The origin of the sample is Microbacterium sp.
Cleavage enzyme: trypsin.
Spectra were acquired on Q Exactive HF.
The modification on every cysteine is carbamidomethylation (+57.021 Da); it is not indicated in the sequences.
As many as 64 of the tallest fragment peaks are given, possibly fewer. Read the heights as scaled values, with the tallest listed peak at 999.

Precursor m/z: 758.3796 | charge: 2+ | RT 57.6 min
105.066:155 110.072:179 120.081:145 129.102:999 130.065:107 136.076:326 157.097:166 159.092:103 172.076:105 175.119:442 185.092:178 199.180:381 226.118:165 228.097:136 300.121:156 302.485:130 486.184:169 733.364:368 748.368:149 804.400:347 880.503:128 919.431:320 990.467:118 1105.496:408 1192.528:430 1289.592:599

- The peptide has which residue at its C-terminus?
  Arginine (R).

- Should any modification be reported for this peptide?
  No, none.

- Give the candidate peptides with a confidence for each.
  {"LLPSDADAGMEQLR": "very strong, 99%"}

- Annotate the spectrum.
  [(157.097, "internal-PS-CO"), (175.119, "y1+"), (185.092, "internal-PS"), (199.180, "a2+"), (300.121, "internal-PSD"), (486.184, "internal-PSDAD"), (733.364, "y6+"), (804.400, "y7+"), (919.431, "y8+"), (990.467, "y9+"), (1105.496, "y10+"), (1192.528, "y11+"), (1289.592, "y12+")]

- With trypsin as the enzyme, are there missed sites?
  None.

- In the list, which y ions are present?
  y1, y6, y7, y8, y9, y10, y11 and y12.

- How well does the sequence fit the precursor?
  Error +3.1 ppm vs. calculated m/z 758.3772.